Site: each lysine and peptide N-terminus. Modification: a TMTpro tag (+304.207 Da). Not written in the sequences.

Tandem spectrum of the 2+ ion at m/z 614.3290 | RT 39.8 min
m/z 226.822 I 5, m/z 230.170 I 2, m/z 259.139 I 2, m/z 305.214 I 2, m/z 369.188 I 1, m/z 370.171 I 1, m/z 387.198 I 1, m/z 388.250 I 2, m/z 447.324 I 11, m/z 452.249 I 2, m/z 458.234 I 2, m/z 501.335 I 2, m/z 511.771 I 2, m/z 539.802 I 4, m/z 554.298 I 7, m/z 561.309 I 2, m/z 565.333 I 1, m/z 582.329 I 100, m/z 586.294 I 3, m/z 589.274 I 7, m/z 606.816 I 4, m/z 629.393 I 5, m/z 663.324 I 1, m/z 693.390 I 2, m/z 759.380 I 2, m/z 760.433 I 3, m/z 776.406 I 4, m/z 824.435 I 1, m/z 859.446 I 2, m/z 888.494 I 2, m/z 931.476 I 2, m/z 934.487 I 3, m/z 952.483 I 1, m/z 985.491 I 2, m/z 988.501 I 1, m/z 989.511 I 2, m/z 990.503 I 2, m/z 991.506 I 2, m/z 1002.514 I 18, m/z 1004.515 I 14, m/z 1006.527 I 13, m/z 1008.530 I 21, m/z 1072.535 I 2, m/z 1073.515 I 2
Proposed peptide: M[Oxidation]IQMQTR - strong, 90%
Modifications: oxidation on M1
Molecular formula: C44[13C]7H91N13[15N]2O15S2
Monoisotopic mass: 1226.6436 Da
Share of listed intensity explained: 50%
Protein match: Large ribosomal subunit protein uL14 (rplN, Q6MJ24)
Protein's organism: Bdellovibrio bacteriovorus
Measured neutral mass: 1226.643 Da
Residues the ladder does not order: T6-R7
Explained peaks:
259.14	y2-NH3
305.21	whole tag
387.20	y3-NH3
452.25	b1
501.34	b2-CH4SO
565.33	b2
582.33	prec-CH4SO²⁺
629.39	b3-CH4SO
663.32	y5
693.39	b3
759.38	y6-NH3
760.43	b4-CH4SO
776.41	y6
824.44	b4
888.49	b5-CH4SO
934.49	b5-H2O
952.48	b5

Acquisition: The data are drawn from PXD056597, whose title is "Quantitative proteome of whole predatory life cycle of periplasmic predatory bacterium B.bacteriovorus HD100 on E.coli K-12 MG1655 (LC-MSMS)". Species of origin: Bdellovibrio bacteriovorus HD100. Conditions of this sample: strain: HD100 and K-12 MG1655; material: cell pellet; genotype: wild type; medium: Ca/HEPES buffer. The digest was prepared with trypsin. Which instrument? Orbitrap Fusion Lumos.